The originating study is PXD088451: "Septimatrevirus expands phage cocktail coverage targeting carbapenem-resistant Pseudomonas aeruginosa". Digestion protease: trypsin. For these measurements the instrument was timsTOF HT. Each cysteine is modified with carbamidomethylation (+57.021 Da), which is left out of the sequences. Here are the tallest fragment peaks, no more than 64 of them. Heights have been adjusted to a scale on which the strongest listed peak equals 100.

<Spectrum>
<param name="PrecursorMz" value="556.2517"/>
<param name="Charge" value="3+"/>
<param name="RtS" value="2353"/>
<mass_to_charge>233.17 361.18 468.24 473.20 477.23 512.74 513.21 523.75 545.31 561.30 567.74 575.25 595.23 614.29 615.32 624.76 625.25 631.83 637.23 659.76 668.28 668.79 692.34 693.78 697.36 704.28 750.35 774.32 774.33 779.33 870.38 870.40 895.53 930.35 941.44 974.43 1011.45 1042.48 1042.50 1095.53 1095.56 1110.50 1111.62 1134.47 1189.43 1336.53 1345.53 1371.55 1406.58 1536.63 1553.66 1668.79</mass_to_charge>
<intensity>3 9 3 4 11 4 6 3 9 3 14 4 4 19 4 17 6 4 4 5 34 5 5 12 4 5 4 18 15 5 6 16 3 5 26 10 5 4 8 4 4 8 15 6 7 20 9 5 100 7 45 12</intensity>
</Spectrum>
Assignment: LFASNCSICHGSDAK
Match confidence: 0.99
Molecular formula: C68H107N21O24S2 | Matched intensity: 52% | Bonds covered: 9 of 14 | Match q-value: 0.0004 | Precursor neutral mass: 1665.733 Da
Annotated peaks: 233.17 a2 | 477.23 y5 | 567.74 y10(2+) | 614.29 y6 | 624.76 y11(2+) | 659.76 y12-NH3(2+) | 668.28 y12(2+) | 774.32 y7 | 870.38 y8-NH3 | 974.43 y9 | 1134.47 y10 | 1406.58 y13 | 1536.63 y14-NH3 | 1553.66 y14